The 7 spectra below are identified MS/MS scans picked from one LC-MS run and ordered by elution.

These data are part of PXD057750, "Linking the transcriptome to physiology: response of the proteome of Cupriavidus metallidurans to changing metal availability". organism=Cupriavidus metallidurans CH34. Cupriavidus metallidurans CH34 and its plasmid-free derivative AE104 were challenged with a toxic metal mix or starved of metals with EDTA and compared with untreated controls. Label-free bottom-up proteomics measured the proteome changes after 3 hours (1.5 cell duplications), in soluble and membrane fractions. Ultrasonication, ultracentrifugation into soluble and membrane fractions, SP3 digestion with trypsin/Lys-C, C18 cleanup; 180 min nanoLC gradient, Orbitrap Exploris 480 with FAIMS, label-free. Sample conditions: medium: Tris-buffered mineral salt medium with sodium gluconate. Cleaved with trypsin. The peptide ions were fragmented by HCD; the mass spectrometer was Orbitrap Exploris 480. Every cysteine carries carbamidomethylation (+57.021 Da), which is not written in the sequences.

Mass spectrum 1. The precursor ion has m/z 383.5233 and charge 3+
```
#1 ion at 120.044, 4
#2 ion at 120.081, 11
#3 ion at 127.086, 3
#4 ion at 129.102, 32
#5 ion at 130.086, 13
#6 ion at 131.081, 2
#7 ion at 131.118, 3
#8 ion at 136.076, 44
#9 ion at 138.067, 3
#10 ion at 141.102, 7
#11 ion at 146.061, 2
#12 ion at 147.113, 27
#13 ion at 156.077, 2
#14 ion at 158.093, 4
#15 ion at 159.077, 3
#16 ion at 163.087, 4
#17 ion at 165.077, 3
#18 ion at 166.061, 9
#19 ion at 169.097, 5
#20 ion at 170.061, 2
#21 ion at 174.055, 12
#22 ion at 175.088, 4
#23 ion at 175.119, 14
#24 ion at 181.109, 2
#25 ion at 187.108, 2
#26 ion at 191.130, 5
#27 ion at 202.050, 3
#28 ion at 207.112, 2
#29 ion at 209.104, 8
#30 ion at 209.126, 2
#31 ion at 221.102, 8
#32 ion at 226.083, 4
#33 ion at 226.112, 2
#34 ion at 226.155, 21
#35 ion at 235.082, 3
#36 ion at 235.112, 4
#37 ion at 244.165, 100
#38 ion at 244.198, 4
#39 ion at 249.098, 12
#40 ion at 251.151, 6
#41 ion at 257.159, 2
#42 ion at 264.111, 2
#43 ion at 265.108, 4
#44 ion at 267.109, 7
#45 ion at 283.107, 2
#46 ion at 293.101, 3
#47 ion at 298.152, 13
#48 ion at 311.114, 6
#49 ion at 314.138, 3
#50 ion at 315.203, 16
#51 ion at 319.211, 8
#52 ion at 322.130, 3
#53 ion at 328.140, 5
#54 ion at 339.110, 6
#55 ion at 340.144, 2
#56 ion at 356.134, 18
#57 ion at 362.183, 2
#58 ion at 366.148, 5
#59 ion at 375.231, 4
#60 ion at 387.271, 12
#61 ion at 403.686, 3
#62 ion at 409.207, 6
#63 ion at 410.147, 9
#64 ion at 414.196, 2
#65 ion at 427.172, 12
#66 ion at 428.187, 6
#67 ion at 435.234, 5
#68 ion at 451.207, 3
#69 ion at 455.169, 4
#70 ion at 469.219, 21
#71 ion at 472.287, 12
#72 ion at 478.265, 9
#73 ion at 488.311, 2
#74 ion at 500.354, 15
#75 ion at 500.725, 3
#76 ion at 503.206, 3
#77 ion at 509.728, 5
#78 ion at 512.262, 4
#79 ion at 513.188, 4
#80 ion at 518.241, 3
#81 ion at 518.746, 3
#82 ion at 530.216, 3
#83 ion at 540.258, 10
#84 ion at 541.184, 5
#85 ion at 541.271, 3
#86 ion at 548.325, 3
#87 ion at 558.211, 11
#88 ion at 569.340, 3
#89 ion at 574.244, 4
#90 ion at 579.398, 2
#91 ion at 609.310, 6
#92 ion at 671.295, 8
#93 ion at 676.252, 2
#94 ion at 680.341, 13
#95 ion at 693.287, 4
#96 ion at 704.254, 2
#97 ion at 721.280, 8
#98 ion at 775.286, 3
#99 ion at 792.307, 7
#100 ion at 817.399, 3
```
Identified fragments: 129.102 -> y1-H2O, 130.086 -> y1-NH3, 136.076 -> Y immonium, 147.113 -> y1, 226.112 -> b3-H2O++, 226.155 -> y2-H2O, 235.112 -> b3++, 244.165 -> y2, 315.203 -> y3, 340.144 -> internal HAM, 366.148 -> internal AMY, 409.207 -> y7++, 427.172 -> internal W[+31.9898]HA, 451.207 -> b3-H2O, 469.219 -> b3, 478.265 -> y4, 503.206 -> internal HAMY, 509.728 -> y8-NH3++, 512.262 -> a4, 518.241 -> y8++, 518.746 -> y8++ isotope, 540.258 -> b4, 558.211 -> internal W[+31.9898]HAM, 609.310 -> y5, 671.295 -> b5, 680.341 -> y6, 817.399 -> y7
Peptide call: IW[+31.9898]HAMYAPK 90%
Chemical formula: C54H77N13O13S; Protein: Extra-cytoplasmic Solute Receptor (bug, Q1LS60); Position in protein: 252-260

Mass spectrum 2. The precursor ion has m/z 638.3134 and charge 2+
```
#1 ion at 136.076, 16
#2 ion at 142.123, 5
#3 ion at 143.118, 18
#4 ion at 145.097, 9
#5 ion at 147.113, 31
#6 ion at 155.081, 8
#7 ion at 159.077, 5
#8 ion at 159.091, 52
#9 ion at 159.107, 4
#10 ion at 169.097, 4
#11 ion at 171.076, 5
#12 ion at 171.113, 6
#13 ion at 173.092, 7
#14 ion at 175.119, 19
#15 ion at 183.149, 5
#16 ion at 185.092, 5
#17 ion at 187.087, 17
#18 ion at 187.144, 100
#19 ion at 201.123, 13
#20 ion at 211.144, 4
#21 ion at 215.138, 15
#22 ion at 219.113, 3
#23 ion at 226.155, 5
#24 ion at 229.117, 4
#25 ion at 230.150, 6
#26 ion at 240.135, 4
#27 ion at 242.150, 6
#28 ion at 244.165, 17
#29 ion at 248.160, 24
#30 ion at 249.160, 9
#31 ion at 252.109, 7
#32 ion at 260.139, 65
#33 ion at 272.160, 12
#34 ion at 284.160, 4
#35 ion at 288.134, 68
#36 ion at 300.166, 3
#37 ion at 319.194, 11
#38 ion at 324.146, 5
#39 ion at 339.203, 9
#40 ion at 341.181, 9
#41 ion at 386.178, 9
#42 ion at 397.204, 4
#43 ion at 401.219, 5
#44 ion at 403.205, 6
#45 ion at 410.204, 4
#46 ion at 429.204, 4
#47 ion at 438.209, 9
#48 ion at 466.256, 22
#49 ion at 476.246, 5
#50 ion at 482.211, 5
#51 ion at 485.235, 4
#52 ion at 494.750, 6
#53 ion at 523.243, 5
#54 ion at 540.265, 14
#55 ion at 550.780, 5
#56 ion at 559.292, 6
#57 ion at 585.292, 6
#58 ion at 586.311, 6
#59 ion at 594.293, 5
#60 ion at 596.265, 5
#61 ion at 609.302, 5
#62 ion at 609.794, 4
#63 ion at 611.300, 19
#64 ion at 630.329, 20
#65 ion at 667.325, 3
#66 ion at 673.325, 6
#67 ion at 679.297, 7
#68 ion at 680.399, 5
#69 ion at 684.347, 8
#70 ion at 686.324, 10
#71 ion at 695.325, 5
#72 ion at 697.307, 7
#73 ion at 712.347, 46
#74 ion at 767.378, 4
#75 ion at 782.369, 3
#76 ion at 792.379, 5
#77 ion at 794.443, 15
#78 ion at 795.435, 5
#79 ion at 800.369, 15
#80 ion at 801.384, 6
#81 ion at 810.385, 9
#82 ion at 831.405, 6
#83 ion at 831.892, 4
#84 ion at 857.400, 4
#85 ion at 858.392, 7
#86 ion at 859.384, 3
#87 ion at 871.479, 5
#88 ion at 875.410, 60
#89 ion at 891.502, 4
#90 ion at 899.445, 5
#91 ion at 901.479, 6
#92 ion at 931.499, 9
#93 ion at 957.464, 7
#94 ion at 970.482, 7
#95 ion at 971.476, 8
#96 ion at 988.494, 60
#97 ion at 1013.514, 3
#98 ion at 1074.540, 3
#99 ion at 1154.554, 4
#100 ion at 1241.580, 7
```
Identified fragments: 136.076 -> Y immonium, 145.097 -> internal TA-CO, 155.081 -> internal TA-H2O, 159.091 -> W immonium, 173.092 -> internal TA, 175.119 -> y1, 252.109 -> internal HN, 260.139 -> a2, 288.134 -> b2, 386.178 -> y3-NH3, 401.219 -> b3, 403.205 -> y3, 429.204 -> y7-H2O++, 438.209 -> y7++, 485.235 -> b8-H2O++, 494.750 -> y8++, 540.265 -> y4, 611.300 -> y5, 695.325 -> y6-NH3, 712.347 -> y6, 857.400 -> y7-H2O, 858.392 -> y7-NH3, 875.410 -> y7, 970.482 -> y8-H2O, 971.476 -> y8-NH3, 988.494 -> y8
Peptide call: TWLYTAHNNR 99%
Chemical formula: C57H82N18O16; Protein: Carboxymethylenebutenolidase (Dienelactone hydrolase) (Rmet_2622, Q1LK27); Position in protein: 172-181

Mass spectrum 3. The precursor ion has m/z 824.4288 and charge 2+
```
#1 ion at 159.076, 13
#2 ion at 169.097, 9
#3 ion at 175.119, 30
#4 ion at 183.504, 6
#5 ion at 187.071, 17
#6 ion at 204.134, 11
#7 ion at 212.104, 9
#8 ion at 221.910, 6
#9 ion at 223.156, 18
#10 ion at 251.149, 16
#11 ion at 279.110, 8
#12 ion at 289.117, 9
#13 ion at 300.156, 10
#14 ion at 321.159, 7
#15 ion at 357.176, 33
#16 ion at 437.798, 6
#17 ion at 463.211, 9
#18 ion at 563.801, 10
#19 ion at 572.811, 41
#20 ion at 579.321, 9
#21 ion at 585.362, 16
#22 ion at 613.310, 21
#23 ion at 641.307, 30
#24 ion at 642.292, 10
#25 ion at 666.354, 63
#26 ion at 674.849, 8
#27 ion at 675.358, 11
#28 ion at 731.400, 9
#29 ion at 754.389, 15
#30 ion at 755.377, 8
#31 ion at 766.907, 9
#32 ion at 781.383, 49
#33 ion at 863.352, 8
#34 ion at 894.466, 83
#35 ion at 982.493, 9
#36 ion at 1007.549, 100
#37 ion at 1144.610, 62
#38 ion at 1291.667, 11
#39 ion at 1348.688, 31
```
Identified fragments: 159.076 -> a2, 175.119 -> y1, 187.071 -> b2, 223.156 -> internal HL-CO, 251.149 -> internal HL, 300.156 -> b3, 321.159 -> y2-NH3, 357.176 -> b4, 563.801 -> y10-H2O++, 572.811 -> y10++, 579.321 -> y5, 613.310 -> a6, 641.307 -> b6, 666.354 -> y6, 674.849 -> y12++, 731.400 -> y13++, 754.389 -> b7, 766.907 -> y14++, 781.383 -> y7, 894.466 -> y8, 982.493 -> b9, 1007.549 -> y9, 1144.610 -> y10, 1291.667 -> y11, 1348.688 -> y12
Peptide call: DALGFHLLDSGALYR 99%
Chemical formula: C75H114N20O22; Protein: Cytidylate kinase (cmk, Q1LQG9); Position in protein: 26-40

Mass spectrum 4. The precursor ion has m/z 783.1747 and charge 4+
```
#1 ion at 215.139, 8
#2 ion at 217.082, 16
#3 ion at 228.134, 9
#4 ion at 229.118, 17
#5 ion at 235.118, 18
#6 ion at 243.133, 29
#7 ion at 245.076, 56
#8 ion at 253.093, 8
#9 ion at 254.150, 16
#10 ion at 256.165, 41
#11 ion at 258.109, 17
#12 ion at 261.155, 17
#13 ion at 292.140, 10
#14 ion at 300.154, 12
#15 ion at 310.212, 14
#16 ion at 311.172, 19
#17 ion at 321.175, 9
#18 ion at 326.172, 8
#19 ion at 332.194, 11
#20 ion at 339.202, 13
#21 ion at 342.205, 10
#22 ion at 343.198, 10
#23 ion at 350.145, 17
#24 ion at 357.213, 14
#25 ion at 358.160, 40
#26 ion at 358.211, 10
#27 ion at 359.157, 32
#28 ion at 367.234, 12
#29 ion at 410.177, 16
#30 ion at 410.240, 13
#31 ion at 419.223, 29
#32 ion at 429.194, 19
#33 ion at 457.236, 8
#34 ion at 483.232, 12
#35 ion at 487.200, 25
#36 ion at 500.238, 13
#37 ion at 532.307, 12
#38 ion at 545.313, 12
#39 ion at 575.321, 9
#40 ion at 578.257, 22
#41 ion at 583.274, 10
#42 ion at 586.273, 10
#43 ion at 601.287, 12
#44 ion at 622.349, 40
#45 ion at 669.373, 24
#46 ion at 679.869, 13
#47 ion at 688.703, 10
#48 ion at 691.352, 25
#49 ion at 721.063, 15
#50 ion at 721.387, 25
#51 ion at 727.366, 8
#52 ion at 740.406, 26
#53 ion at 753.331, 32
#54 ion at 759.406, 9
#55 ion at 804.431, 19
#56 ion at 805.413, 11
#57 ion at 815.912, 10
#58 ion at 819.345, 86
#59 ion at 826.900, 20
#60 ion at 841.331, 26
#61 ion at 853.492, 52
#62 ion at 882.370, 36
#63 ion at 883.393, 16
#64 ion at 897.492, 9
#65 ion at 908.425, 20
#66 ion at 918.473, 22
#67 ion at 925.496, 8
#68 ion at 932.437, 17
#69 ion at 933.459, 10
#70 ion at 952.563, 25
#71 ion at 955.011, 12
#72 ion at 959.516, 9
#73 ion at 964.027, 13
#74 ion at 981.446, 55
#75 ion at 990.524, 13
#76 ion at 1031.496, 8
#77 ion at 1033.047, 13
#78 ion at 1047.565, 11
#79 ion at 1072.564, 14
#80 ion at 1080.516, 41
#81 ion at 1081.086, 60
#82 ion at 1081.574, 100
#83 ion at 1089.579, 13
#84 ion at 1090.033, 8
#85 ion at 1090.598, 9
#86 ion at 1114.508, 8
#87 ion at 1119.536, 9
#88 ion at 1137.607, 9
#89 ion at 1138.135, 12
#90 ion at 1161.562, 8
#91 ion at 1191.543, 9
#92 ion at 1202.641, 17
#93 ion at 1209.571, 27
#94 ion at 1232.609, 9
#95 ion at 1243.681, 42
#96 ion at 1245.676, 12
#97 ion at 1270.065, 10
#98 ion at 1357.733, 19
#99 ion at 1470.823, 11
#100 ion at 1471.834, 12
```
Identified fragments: 256.165 -> b3, 258.109 -> internal AAD, 261.155 -> y3, 292.140 -> internal PGH, 300.154 -> internal ADI, 332.194 -> y4, 339.202 -> b4-H2O, 342.205 -> internal VEI, 343.198 -> internal VTAA, 350.145 -> internal PHD, 357.213 -> b4, 358.160 -> internal DIE, 359.157 -> internal TAAD, 410.240 -> b5-H2O, 419.223 -> y5, 532.307 -> y6, 545.313 -> y11++, 578.257 -> internal PHDVE, 622.349 -> y13++, 669.373 -> y7, 688.703 -> y20+++, 721.063 -> y21+++, 740.406 -> y8, 853.492 -> y9, 897.492 -> y18-H2O++, 952.563 -> y10, 955.011 -> y19-H2O++, 964.027 -> y19++, 1072.564 -> y21-NH3++, 1081.086 -> y21++, 1089.579 -> b21++, 1137.607 -> y22++, 1243.681 -> y13, 1357.733 -> y14, 1470.823 -> y15, 1471.834 -> y15 isotope
Peptide call: GVVTAADIELPHDVEIINPGHVIAHLSAGGK 99%
Chemical formula: C139H225N39O43; Protein: DNA-directed RNA polymerase subunit alpha (rpoA, Q1LI63); Position in protein: 105-135

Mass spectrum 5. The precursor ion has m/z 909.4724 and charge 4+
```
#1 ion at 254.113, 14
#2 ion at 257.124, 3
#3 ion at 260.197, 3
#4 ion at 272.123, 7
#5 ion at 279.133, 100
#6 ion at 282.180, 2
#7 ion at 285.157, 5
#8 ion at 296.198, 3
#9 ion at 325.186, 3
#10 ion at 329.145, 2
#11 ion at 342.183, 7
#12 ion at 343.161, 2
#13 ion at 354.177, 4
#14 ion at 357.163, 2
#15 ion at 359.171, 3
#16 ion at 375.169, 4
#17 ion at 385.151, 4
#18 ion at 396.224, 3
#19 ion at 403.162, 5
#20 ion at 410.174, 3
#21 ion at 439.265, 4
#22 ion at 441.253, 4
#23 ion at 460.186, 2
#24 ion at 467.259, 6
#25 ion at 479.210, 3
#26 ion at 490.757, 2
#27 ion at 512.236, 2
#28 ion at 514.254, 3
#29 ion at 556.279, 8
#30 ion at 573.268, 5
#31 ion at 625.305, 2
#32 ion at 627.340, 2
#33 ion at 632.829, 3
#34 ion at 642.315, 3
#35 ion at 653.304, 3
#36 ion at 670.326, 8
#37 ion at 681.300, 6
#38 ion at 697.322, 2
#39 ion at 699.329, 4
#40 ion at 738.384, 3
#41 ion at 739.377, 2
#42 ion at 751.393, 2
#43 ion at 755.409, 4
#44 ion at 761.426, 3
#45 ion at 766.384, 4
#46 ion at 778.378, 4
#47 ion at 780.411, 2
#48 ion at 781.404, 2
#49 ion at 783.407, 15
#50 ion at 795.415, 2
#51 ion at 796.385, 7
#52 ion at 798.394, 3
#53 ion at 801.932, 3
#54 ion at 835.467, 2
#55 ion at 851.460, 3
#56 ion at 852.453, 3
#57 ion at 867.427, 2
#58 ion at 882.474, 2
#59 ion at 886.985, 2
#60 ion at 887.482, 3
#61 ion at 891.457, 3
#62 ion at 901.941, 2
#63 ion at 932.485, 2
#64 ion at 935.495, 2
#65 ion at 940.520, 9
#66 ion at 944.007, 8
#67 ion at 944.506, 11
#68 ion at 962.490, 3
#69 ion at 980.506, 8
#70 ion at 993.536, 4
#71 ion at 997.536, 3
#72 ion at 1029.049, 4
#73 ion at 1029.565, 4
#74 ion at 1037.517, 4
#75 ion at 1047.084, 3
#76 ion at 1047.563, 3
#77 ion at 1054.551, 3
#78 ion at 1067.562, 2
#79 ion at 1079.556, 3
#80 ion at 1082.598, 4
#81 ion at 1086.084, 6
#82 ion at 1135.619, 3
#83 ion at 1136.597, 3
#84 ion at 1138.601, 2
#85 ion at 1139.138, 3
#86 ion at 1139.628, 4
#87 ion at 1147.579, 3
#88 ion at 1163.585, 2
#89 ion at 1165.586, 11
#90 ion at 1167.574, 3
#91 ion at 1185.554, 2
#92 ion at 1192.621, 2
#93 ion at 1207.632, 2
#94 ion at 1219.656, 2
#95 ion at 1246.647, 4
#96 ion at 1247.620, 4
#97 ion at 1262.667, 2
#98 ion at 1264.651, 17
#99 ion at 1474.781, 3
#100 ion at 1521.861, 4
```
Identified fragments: 343.161 -> b3, 625.305 -> y16+++, 697.322 -> y11++, 739.377 -> y6, 755.409 -> a8, 766.384 -> b8-NH3, 783.407 -> b8, 901.941 -> y15++, 993.536 -> b10, 1079.556 -> y18++, 1264.651 -> y21++
Peptide call: VNEAALANPLLEQLRQAAPQLAQYYEGREYSK via the M+1 peak 90%
Chemical formula: C161H253N45O51; Protein: Methionine--tRNA ligase (metG, Q1LJN4); Position in protein: 412-443

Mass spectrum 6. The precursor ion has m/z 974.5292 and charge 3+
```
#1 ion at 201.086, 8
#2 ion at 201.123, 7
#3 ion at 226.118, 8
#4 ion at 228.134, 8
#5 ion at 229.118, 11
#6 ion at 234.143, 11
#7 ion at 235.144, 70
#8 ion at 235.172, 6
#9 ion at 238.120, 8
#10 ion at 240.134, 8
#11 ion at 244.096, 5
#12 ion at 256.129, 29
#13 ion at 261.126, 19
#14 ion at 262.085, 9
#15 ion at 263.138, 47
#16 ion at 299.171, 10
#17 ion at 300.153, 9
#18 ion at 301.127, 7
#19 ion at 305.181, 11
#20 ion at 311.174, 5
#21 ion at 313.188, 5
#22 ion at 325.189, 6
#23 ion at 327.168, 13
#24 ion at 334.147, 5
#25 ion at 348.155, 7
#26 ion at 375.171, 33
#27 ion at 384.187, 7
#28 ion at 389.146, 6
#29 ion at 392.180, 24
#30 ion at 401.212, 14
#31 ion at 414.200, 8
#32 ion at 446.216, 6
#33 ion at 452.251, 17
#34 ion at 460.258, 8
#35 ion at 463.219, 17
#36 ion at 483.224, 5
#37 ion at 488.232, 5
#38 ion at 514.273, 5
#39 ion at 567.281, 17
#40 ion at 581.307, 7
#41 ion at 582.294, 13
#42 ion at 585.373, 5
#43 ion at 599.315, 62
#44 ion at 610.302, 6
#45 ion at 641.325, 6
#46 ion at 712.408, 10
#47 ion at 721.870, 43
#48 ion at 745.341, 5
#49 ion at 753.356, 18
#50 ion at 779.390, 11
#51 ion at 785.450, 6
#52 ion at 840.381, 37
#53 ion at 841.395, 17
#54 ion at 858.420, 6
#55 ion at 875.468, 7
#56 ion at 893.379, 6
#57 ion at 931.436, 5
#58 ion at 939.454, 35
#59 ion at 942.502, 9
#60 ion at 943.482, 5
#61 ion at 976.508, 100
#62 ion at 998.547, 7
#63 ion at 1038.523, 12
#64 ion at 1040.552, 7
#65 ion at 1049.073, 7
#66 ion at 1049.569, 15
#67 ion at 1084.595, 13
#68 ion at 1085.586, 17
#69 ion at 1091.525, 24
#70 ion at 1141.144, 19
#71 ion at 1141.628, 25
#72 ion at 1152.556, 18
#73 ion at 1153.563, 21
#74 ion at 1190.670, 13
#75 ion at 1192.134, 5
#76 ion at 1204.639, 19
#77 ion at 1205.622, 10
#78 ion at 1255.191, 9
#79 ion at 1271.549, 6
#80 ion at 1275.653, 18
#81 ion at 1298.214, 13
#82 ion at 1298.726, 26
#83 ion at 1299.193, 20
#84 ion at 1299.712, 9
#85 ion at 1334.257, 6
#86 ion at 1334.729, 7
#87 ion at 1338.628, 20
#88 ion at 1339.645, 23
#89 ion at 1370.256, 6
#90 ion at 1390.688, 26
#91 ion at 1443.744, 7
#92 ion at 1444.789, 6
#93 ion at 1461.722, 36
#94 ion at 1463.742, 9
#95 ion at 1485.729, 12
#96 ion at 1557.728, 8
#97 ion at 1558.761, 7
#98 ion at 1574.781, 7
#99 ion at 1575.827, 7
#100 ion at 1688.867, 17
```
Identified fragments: 228.134 -> a3, 238.120 -> b3-H2O, 256.129 -> b3, 299.171 -> a4, 327.168 -> b4, 414.200 -> b5, 585.373 -> y5, 641.325 -> b7, 721.870 -> y12++, 779.390 -> y13++, 785.450 -> y7, 998.547 -> y17++, 1040.552 -> y18-NH3++, 1049.073 -> y18++, 1049.569 -> y18++ isotope, 1084.595 -> y19++, 1141.144 -> y20++, 1190.670 -> y21++, 1298.214 -> y23++, 1298.726 -> y23++ isotope
Peptide call: SPAASQVLATLLVLN[+0.9840]GRWEEAEPLLSR 90%
Chemical formula: C130H213N35O41; Protein: Tetratricopeptide TPR_2 repeat protein (Rmet_0292, Q1LRP8); Position in protein: 160-186

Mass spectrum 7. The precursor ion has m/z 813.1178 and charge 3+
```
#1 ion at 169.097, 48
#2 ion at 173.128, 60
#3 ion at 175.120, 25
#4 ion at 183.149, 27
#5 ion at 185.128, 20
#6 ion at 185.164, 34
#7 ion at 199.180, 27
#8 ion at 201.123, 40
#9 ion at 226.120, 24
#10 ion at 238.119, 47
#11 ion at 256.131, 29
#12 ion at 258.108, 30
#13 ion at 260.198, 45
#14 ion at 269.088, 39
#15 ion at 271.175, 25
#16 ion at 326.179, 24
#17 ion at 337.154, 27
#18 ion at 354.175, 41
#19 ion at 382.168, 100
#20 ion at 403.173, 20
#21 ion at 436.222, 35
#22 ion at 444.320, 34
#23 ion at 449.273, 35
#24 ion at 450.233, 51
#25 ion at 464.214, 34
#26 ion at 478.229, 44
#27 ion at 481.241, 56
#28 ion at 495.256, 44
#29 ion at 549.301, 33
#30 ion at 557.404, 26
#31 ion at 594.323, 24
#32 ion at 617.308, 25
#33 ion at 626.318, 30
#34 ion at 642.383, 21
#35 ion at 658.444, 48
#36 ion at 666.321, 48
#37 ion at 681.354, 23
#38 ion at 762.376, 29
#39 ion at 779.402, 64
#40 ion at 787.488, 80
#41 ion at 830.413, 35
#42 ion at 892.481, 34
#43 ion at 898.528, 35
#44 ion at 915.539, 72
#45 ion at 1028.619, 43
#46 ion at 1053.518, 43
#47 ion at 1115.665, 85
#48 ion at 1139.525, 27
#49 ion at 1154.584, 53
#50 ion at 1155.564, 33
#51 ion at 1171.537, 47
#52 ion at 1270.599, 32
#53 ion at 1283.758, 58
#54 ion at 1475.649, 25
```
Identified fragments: 169.097 -> internal PA, 173.128 -> internal SL-CO, 185.128 -> internal AI, 201.123 -> internal SL, 258.108 -> internal QE, 260.198 -> y2, 269.088 -> internal D[-18.0106]GN, 354.175 -> a4, 382.168 -> b4, 444.320 -> y4, 449.273 -> y8-H2O++, 478.229 -> b5-NH3, 495.256 -> b5, 557.404 -> y5, 594.323 -> b6, 642.383 -> y12++, 658.444 -> y6, 762.376 -> b9-NH3, 779.402 -> b9, 787.488 -> y7, 892.481 -> b10, 898.528 -> y8-NH3, 915.539 -> y8, 1028.619 -> y9, 1115.665 -> y10, 1154.584 -> b12, 1283.758 -> y12
Peptide call: ID[-18.0106]GNLVGGAIFDPASLQETLALLK 85%
Chemical formula: C111H181N27O34; Protein: Malonyl CoA-acyl carrier protein transacylase (fabD, Q1LKM0); Position in protein: 288-311